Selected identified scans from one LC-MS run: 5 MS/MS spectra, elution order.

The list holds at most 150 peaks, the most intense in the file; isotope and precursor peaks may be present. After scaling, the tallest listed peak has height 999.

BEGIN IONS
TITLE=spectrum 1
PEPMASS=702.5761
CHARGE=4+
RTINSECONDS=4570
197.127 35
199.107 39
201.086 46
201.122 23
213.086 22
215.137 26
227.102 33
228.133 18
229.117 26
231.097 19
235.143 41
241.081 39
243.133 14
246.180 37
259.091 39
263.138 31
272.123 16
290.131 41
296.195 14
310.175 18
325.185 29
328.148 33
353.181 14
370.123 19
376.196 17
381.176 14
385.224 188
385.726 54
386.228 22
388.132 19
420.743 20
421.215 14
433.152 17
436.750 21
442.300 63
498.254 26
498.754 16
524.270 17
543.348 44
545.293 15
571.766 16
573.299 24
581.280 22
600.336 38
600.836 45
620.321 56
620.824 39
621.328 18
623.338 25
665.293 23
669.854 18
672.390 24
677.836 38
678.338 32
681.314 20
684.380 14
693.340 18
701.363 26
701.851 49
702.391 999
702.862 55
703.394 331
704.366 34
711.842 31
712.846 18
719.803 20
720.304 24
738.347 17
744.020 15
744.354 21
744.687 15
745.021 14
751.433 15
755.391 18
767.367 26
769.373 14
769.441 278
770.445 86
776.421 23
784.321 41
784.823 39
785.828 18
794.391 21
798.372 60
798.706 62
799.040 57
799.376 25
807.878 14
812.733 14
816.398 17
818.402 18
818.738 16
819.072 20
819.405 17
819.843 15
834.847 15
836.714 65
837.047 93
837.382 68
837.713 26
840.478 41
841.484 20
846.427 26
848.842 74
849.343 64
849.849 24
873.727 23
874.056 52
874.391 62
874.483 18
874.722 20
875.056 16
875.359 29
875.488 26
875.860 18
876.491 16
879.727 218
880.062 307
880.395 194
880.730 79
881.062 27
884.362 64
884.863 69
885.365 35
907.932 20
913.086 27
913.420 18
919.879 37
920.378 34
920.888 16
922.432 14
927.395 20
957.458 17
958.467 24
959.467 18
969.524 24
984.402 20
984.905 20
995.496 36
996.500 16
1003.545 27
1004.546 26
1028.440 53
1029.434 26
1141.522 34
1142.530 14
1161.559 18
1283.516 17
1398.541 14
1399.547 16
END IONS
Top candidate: KFEEMKEEEEEEEAAEAPETPVVK (high, 99%)
Modifications: none | Formula: C120H187N27O48S | Precursor error: +0.4 ppm | Bonds covered: 13 of 23 | Neutral mass: 2806.275 Da
Peak identities:
y2+: 246.180
internal-EAA: 272.123
internal-PVV: 296.195
internal-PET: 328.148
internal-EEE-H2O: 370.123
y7++: 385.224
y7++ isotope: 385.726
y7++ 2nd isotope: 386.228
internal-EEE: 388.132
y8++: 420.743
y4+: 442.300
internal-PETPV: 524.270
y5+: 543.348
internal-PETPVV: 623.338
b5+: 665.293
y6+: 672.390
b11++: 719.803
b11++ isotope: 720.304
y7-H2O+: 751.433
y7+: 769.441
y7+ isotope: 770.445
b12++: 784.321
b12++ isotope: 784.823
y8+: 840.478
y8+ isotope: 841.484
b13++: 848.842
b13++ isotope: 849.343
b13++ 2nd isotope: 849.849
b14-H2O++: 875.359
b14-H2O++ isotope: 875.860
b14++: 884.362
b14++ isotope: 884.863
b14++ 2nd isotope: 885.365
b15++: 919.879
b15++ isotope: 920.378
b15++ 2nd isotope: 920.888
b7+: 922.432
y9+: 969.524
b16++: 984.402
b16++ isotope: 984.905

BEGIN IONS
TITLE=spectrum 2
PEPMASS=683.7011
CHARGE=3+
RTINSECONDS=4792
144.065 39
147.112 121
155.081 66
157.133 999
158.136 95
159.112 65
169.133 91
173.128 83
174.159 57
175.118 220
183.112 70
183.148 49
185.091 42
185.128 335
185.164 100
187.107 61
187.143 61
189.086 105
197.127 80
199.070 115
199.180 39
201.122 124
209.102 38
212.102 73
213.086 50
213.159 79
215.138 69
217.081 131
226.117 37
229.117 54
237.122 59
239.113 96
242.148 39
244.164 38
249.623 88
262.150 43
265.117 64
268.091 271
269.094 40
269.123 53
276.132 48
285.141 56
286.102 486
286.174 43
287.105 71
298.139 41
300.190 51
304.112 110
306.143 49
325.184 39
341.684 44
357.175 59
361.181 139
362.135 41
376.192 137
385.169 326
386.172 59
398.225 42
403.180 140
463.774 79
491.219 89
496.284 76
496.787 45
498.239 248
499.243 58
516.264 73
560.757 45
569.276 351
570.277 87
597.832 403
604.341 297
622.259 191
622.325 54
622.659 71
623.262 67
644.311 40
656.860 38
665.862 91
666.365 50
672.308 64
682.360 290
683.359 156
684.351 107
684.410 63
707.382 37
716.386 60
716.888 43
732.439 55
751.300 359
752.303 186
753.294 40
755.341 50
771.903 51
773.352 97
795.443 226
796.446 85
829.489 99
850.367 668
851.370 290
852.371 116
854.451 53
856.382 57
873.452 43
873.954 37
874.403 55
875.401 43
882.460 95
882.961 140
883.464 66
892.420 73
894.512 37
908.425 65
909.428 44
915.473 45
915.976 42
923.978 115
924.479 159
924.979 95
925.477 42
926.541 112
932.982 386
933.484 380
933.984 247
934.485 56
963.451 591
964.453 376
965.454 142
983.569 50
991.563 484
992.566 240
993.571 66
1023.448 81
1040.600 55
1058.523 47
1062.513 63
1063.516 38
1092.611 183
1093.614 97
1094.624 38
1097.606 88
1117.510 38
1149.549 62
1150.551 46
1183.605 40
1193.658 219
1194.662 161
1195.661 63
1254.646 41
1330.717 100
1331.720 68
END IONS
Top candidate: AITGFQTHTTPVLLAHGER (high, 99%)
Modifications: none | Formula: C91H145N27O27 | Precursor error: +0.6 ppm | Bonds covered: 14 of 18 | Neutral mass: 2048.081 Da
Peak identities:
a2+: 157.133
a2+ isotope: 158.136
y1+: 175.118
b2+: 185.128
y4++: 249.623
y5++: 285.141
b3+: 286.174
internal-TGF: 306.143
b4-H2O+: 325.184
y6++: 341.684
y3+: 361.181
y7++: 398.225
y9++: 496.284
y9++ isotope: 496.787
y4+: 498.239
y4+ isotope: 499.243
y5+: 569.276
y5+ isotope: 570.277
y17+++: 622.325
y17+++ isotope: 622.659
y12-H2O++: 656.860
y12++: 665.862
y12++ isotope: 666.365
y13-H2O++: 707.382
y13++: 716.386
y13++ isotope: 716.888
y14-NH3++: 771.903
y7+: 795.443
y7+ isotope: 796.446
y16-H2O++: 873.452
y16-H2O++ isotope: 873.954
y16++: 882.460
y16++ isotope: 882.961
y16++ 2nd isotope: 883.464
y8+: 894.512
y17-H2O++: 923.978
y17-H2O++ isotope: 924.479
y17-H2O++ 2nd isotope: 924.979
y17-H2O++ 3rd isotope: 925.477
y17++: 932.982
y17++ isotope: 933.484
y17++ 2nd isotope: 933.984
y17++ 3rd isotope: 934.485
y9+: 991.563
y9+ isotope: 992.566
y9+ 2nd isotope: 993.571
b10+: 1058.523
y10+: 1092.611
y10+ isotope: 1093.614
y10+ 2nd isotope: 1094.624
y11+: 1193.658
y11+ isotope: 1194.662
y11+ 2nd isotope: 1195.661
b12+: 1254.646
y12+: 1330.717
y12+ isotope: 1331.720

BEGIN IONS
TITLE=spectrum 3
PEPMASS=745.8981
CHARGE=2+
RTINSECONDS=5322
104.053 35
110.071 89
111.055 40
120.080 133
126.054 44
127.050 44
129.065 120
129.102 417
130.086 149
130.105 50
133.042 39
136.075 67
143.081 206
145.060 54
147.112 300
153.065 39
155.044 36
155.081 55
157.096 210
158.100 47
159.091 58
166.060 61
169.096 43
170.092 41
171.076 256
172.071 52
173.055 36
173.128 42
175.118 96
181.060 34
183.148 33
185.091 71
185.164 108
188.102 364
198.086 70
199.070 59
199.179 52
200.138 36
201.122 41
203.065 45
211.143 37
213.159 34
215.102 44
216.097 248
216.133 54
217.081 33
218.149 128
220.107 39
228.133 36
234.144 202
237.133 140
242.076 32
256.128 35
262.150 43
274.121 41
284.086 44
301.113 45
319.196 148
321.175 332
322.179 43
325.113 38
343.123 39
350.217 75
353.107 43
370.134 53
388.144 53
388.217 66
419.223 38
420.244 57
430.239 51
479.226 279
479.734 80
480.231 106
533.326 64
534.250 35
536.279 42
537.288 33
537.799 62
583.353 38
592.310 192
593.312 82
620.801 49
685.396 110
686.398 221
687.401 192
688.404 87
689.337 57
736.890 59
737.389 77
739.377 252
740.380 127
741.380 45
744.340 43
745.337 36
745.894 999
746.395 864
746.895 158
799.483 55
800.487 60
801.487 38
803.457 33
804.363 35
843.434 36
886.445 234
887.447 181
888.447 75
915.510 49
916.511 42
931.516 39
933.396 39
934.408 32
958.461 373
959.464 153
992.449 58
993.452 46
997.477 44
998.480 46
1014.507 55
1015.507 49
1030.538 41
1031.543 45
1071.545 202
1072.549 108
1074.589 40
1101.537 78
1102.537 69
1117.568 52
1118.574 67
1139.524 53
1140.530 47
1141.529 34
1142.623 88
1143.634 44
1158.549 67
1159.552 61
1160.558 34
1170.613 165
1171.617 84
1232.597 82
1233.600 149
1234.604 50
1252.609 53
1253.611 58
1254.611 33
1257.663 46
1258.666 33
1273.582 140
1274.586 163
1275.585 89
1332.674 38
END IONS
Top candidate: LLRAEMEDLVSSK (high, 99%)
Modifications: none | Formula: C63H111N17O22S | Precursor error: +0.4 ppm | Bonds covered: 7 of 12 | Neutral mass: 1489.782 Da
Peak identities:
Imm-M: 104.053
y1-H2O+: 129.102
y1-NH3+: 130.086
y1-H2O+ isotope: 130.105
y1+: 147.112
a2+: 199.179
y2-H2O+: 216.133
y2+: 234.144
y3+: 321.175
y3+ isotope: 322.179
y4+: 420.244
b8++: 479.734
y5+: 533.326
b9++: 536.279
b5+: 583.353
precursor-H2O++: 736.890
precursor-H2O++ isotope: 737.389
precursor++: 745.894
precursor++ isotope: 746.395
precursor++ 2nd isotope: 746.895
b7+: 843.434
b8+: 958.461
b8+ isotope: 959.464
b9+: 1071.545
b9+ isotope: 1072.549
a10+: 1142.623
a10+ isotope: 1143.634
b10+: 1170.613
b10+ isotope: 1171.617
Probably mixed in: SPWSNKYEPPIEDGAMPSAR (3+, m/z 744.68): y1+ 175.118, b2+ 185.091, y4+ 430.239, y7+ 689.337, y8+ 804.363, b8+ 992.449

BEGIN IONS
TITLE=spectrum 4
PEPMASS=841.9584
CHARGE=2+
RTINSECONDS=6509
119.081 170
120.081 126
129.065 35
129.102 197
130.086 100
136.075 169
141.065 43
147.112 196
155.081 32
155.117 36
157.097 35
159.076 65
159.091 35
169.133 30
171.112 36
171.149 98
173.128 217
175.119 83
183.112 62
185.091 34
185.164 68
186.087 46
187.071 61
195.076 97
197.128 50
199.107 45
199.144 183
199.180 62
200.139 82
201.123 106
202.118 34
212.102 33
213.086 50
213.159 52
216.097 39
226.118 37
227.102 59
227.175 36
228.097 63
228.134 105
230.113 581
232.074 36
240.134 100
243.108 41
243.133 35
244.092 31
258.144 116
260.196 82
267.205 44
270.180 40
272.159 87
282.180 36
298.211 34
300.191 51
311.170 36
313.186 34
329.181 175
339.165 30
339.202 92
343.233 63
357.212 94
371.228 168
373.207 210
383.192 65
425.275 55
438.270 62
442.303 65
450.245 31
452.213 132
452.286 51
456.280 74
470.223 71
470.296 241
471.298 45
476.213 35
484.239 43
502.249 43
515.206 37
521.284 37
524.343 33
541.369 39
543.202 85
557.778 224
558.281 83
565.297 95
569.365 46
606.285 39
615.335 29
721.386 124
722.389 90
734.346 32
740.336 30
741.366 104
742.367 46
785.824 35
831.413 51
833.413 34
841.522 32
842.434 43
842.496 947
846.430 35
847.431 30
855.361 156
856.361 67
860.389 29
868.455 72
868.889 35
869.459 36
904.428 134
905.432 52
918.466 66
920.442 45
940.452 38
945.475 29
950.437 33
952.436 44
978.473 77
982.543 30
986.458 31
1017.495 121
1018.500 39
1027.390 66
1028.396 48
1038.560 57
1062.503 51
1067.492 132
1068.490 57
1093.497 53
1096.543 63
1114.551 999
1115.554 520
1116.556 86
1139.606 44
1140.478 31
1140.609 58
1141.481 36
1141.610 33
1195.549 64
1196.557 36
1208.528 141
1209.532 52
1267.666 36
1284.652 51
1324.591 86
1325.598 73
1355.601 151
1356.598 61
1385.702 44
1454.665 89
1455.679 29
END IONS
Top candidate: VVVTGLPPSGSWQDLK (high, 99%)
Modifications: none | Formula: C77H123N19O23 | Precursor error: -1.0 ppm | Bonds covered: 10 of 15 | Neutral mass: 1681.902 Da
Peak identities:
y1-H2O+: 129.102
y1-NH3+: 130.086
y1+: 147.112
Imm-W: 159.091
a2+: 171.149
b2+: 199.144
internal-VTG-H2O: 240.134
internal-VTG: 258.144
y2+: 260.196
internal-TGL: 272.159
internal-VVT-H2O: 282.180
b3+: 298.211
internal-VVT: 300.191
internal-PPSG: 339.165
y3-H2O+: 357.212
internal-VTGL: 371.228
b5-H2O+: 438.270
y8-NH3++: 452.213
b5+: 456.280
a6+: 541.369
y10++: 557.778
y10++ isotope: 558.281
b6+: 569.365
y7+: 833.413
y8+: 920.442
y9+: 1017.495
y9+ isotope: 1018.500
y10-H2O+: 1096.543
y10+: 1114.551
y10+ isotope: 1115.554
y10+ 2nd isotope: 1116.556
y12+: 1284.652
y13+: 1385.702

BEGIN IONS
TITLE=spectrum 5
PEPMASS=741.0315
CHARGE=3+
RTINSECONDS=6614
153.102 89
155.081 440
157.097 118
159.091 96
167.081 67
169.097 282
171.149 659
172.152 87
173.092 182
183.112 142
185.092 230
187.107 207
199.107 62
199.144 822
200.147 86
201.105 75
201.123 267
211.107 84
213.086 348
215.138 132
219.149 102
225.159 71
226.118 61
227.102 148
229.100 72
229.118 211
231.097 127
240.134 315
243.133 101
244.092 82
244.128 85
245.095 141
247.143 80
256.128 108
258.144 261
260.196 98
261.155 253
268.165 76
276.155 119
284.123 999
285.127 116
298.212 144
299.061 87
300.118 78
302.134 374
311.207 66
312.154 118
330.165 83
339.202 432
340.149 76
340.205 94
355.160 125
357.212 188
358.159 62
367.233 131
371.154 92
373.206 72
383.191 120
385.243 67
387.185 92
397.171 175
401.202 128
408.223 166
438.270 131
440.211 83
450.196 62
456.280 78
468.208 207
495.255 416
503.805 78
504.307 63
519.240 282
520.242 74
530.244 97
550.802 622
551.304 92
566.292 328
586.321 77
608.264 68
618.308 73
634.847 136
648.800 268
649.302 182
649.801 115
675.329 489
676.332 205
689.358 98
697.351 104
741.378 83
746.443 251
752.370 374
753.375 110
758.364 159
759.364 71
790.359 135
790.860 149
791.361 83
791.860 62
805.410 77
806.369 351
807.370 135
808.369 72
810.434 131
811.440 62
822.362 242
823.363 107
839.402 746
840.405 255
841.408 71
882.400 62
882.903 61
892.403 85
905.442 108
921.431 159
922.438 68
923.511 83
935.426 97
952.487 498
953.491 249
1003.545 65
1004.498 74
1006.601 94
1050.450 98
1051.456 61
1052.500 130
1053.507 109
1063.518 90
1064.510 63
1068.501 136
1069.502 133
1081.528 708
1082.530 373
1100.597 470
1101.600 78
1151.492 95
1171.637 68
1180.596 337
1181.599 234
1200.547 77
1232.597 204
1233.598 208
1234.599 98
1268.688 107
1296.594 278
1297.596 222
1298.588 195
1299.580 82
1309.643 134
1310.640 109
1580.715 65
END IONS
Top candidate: DLKPENLLFTDESENSEIK (fairly high, 90%)
Modifications: none | Formula: C96H153N23O37 | Precursor error: -3.2 ppm | Bonds covered: 9 of 18 | Neutral mass: 2220.073 Da
Peak identities:
a2+: 201.123
b2-H2O+: 211.107
b2+: 229.118
y2+: 260.196
b3-H2O+: 339.202
b3-H2O+ isotope: 340.205
b3+: 357.212
b10++: 586.321
b6+: 697.351
b7+: 810.434
b7+ isotope: 811.440
b8+: 923.511
y8+: 935.426
y9+: 1050.450
y9+ isotope: 1051.456
y10+: 1151.492
b10+: 1171.637
Probably mixed in: DVPAPEQPELFLK (2+, m/z 741.90): b3+ 312.154, b4+ 383.191, y6+ 746.443, y8+ 1003.545, y9+ 1100.597, y11+ 1268.688

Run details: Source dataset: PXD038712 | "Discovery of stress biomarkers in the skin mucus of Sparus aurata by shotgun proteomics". The sample was obtained from Sparus aurata. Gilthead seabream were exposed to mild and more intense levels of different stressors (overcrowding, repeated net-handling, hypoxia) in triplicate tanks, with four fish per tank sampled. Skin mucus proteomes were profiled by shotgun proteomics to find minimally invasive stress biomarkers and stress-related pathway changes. Experimental condition: material: skin mucus; treatment: hypoxia. Peptides were generated by digestion with trypsin. What were the spectra measured on? Q Exactive.